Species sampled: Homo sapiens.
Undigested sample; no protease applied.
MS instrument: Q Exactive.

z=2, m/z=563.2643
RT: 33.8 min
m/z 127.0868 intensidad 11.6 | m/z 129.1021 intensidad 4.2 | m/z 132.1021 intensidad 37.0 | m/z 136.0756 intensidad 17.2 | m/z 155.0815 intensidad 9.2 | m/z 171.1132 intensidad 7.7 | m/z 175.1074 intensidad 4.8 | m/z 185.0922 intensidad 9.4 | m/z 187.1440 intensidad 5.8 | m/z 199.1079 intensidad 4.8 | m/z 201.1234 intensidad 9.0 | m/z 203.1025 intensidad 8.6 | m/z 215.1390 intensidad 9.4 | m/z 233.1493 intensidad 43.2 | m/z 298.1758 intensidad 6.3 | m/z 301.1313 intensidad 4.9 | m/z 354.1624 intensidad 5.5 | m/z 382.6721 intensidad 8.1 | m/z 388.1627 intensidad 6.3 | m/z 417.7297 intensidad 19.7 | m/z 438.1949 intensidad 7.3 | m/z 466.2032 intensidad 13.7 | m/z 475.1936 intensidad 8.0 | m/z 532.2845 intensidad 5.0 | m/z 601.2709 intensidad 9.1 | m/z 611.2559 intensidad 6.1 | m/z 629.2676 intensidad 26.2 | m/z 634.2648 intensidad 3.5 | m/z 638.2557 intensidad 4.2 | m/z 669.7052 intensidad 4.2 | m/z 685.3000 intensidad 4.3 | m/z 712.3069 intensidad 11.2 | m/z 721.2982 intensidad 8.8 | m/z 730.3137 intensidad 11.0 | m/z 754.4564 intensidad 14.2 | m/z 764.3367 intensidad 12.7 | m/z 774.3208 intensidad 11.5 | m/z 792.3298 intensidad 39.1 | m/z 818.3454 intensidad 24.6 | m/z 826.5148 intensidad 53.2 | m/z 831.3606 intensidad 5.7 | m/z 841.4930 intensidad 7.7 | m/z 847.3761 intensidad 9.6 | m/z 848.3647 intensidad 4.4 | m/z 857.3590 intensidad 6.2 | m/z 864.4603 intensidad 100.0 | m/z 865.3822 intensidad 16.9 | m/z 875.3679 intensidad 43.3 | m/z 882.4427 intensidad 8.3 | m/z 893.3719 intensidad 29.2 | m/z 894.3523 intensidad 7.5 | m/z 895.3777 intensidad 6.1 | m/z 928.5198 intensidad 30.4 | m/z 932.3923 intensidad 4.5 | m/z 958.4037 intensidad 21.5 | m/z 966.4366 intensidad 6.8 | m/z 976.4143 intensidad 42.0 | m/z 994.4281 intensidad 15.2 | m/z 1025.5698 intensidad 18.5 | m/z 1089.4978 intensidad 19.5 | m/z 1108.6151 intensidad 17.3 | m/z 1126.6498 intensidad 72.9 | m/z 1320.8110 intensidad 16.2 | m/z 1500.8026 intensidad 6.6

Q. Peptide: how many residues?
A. It has 10 residues.

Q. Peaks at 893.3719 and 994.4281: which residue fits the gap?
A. Delta = 101.0562; match: threonine (T) (residue mass 101.0477).

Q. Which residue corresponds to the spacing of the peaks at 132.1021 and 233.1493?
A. Observed 101.0472, residue mass 101.0477, matched to threonine (T).

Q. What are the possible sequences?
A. GPSSHYYTTL
How sure: 0.99

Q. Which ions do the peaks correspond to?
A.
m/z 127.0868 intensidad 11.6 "a2+" | m/z 129.1021 intensidad 4.2 "?" | m/z 132.1021 intensidad 37.0 "y1+" | m/z 136.0756 intensidad 17.2 "immonium Y" | m/z 155.0815 intensidad 9.2 "b2+" | m/z 171.1132 intensidad 7.7 "?" | m/z 175.1074 intensidad 4.8 "?" | m/z 185.0922 intensidad 9.4 "?" | m/z 187.1440 intensidad 5.8 "?" | m/z 199.1079 intensidad 4.8 "?" | m/z 201.1234 intensidad 9.0 "?" | m/z 203.1025 intensidad 8.6 "?" | m/z 215.1390 intensidad 9.4 "y2-H2O+" | m/z 233.1493 intensidad 43.2 "y2+" | m/z 298.1758 intensidad 6.3 "?" | m/z 301.1313 intensidad 4.9 "?" | m/z 354.1624 intensidad 5.5 "?" | m/z 382.6721 intensidad 8.1 "?" | m/z 388.1627 intensidad 6.3 "int. SHY" | m/z 417.7297 intensidad 19.7 "?" | m/z 438.1949 intensidad 7.3 "?" | m/z 466.2032 intensidad 13.7 "b5+" | m/z 475.1936 intensidad 8.0 "int. SSHY" | m/z 532.2845 intensidad 5.0 "?" | m/z 601.2709 intensidad 9.1 "a6+" | m/z 611.2559 intensidad 6.1 "b6-H2O+" | m/z 629.2676 intensidad 26.2 "b6+" | m/z 634.2648 intensidad 3.5 "?" | m/z 638.2557 intensidad 4.2 "?" | m/z 669.7052 intensidad 4.2 "?" | m/z 685.3000 intensidad 4.3 "?" | m/z 712.3069 intensidad 11.2 "?" | m/z 721.2982 intensidad 8.8 "?" | m/z 730.3137 intensidad 11.0 "?" | m/z 754.4564 intensidad 14.2 "?" | m/z 764.3367 intensidad 12.7 "a7+" | m/z 774.3208 intensidad 11.5 "b7-H2O+" | m/z 792.3298 intensidad 39.1 "b7+" | m/z 818.3454 intensidad 24.6 "?" | m/z 826.5148 intensidad 53.2 "?" | m/z 831.3606 intensidad 5.7 "?" | m/z 841.4930 intensidad 7.7 "?" | m/z 847.3761 intensidad 9.6 "?" | m/z 848.3647 intensidad 4.4 "?" | m/z 857.3590 intensidad 6.2 "?" | m/z 864.4603 intensidad 100.0 "?" | m/z 865.3822 intensidad 16.9 "a8+" | m/z 875.3679 intensidad 43.3 "b8-H2O+" | m/z 882.4427 intensidad 8.3 "?" | m/z 893.3719 intensidad 29.2 "b8+" | m/z 894.3523 intensidad 7.5 "?" | m/z 895.3777 intensidad 6.1 "?" | m/z 928.5198 intensidad 30.4 "?" | m/z 932.3923 intensidad 4.5 "?" | m/z 958.4037 intensidad 21.5 "?" | m/z 966.4366 intensidad 6.8 "a9+" | m/z 976.4143 intensidad 42.0 "b9-H2O+" | m/z 994.4281 intensidad 15.2 "b9+" | m/z 1025.5698 intensidad 18.5 "?" | m/z 1089.4978 intensidad 19.5 "?" | m/z 1108.6151 intensidad 17.3 "?" | m/z 1126.6498 intensidad 72.9 "?" | m/z 1320.8110 intensidad 16.2 "?" | m/z 1500.8026 intensidad 6.6 "?"
Probably mixed in: TPSSPRAGQLL/2 at m/z 563.82, with b2+ 199.11, y7+ 754.46, y8+ 841.49, b9+ 882.44, y9+ 928.52, y10+ 1025.57